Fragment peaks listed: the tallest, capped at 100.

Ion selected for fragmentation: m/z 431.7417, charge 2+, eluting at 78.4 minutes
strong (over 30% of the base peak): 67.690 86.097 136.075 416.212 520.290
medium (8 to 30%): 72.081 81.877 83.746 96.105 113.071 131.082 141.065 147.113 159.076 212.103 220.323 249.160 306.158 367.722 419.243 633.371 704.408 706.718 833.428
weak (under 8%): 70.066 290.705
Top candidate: GTALTLMR, probability 0.90
Mass error: -6.2 ppm
Share of listed intensity explained: 51%
Bond coverage: 5 of 7
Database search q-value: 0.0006
Neutral mass: 861.469 Da
Order not shown by the fragments: G1-T2, M7-R8
Identified fragments:
86.097  immonium L/I
131.082  a2
141.065  b2-H2O
159.076  b2
212.103  b3-H2O
306.158  y2
419.243  y3
520.290  y4
633.371  y5
704.408  y6

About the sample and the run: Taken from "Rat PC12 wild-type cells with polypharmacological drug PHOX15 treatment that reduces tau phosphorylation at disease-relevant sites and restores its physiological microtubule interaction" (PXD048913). The sample comes from Rattus norvegicus. The digestion used trypsin. Acquired on Q Exactive.